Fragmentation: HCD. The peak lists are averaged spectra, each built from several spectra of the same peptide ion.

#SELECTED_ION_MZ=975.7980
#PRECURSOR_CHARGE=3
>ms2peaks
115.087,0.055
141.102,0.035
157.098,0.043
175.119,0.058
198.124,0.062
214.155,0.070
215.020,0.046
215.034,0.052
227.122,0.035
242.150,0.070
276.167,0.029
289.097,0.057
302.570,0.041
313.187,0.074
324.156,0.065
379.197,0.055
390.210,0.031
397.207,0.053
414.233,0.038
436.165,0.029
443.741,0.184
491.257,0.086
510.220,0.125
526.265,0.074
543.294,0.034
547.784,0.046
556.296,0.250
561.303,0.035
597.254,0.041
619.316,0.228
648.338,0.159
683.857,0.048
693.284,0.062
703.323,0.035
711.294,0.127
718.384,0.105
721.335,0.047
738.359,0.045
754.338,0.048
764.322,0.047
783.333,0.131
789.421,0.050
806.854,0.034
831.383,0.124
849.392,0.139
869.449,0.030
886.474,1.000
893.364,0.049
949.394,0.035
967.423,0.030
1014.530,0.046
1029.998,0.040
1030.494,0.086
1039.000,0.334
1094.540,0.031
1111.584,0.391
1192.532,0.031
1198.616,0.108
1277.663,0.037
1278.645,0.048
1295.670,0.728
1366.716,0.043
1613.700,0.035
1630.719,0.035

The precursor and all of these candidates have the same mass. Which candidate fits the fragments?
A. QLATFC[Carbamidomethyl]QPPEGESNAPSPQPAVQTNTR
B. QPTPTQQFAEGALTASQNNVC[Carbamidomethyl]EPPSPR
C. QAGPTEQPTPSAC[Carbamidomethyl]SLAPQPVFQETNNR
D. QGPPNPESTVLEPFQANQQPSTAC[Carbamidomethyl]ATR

A, that is, QLATFC[Carbamidomethyl]QPPEGESNAPSPQPAVQTNTR. In terms of matched b and y ions, the counts are 25 for A, 1 for B, 2 for C and 2 for D.

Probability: 0.99
What each peak is:
175.119: y1
214.155: a2
242.150: b2
276.167: y2
289.097: C[Carbamidomethyl]Q internal
313.187: b3
324.156: PPE internal
390.210: y3
397.207: b4-NH3
414.233: b4
436.165: FC[Carbamidomethyl]Q internal
443.741: y8++
491.257: y4
510.220: PPEGE internal
543.294: b5-H2O
547.784: y10-NH3++
556.296: y10++
561.303: b5
597.254: PPEGES internal
619.316: y5
648.338: y12++
683.857: y13++
703.323: b6-H2O
718.384: y6
721.335: b6
789.421: y7
831.383: b7-H2O
849.392: b7
869.449: y8-NH3
886.474: y8
1014.530: y9
1029.998: y20-H2O++
1030.494: y20-NH3++
1039.000: y20++
1111.584: y10
1198.616: y11
1277.663: y12-H2O
1278.645: y12-NH3
1295.670: y12
1366.716: y13
1613.700: b15-NH3
1630.719: b15